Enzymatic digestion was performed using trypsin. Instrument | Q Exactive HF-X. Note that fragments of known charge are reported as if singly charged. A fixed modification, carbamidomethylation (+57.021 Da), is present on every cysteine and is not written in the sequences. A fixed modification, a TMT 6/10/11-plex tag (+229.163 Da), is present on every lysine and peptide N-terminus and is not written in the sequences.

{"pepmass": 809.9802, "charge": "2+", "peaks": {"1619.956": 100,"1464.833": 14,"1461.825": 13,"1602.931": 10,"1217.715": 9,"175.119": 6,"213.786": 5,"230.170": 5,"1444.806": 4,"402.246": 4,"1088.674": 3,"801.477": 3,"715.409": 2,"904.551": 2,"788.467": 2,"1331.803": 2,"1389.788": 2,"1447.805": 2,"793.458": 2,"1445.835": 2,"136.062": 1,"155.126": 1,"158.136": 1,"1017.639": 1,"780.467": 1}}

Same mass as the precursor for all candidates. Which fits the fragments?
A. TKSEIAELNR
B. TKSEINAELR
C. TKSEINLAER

Answer: A

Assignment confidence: confident
Annotation:
b7 1217.715
y1 175.119
cleaved tag 230.170
y3 402.246
b6 1088.674
y6 715.409
b4 904.551
b5 1017.639